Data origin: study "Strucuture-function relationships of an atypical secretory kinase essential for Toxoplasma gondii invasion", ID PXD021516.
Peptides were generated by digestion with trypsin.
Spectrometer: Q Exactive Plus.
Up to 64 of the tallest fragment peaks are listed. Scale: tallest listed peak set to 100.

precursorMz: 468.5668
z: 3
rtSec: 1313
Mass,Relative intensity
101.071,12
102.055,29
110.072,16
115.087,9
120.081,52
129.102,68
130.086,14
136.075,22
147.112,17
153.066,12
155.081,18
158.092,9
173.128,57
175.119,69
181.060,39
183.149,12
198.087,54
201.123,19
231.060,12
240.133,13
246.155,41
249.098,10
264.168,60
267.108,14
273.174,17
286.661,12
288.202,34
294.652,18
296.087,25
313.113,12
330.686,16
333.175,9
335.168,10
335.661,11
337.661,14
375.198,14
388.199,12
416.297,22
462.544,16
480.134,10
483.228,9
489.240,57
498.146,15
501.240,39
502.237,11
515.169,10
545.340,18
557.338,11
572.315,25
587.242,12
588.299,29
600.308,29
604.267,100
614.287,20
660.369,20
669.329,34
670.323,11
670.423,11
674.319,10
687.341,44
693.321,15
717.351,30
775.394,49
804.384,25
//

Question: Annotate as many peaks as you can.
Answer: 101.071 (a1), 102.055 (imm E), 158.092 (y1-NH3), 175.119 (y1), 246.155 (y2), 335.168 (b6-H2O 2+), 335.661 (b6-NH3 2+), 375.198 (y3), 483.228 (b4-H2O), 489.240 (y4), 501.240 (b4), 572.315 (a5), 587.242 (y5-NH3), 600.308 (b5), 604.267 (y5), 669.329 (b6-H2O), 687.341 (b6), 717.351 (y6), 804.384 (y7)

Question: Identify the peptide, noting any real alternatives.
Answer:
#1 QRESVSLDNEAR, firm

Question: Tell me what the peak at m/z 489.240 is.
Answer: m/z 489.240 corresponds to y4, i.e. the last 4 residues (NEAR), charge 1+.

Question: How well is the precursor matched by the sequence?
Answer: The calculated m/z comes out at 468.5673, for an error of -1.1 ppm.

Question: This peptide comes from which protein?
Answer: Transmembrane protein (TGGT1_269690, S7V563), residues 725 to 736.

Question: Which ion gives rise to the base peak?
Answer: m/z 604.267 is labelled y5, which refers to the last 5 residues (DNEAR), charge 1+.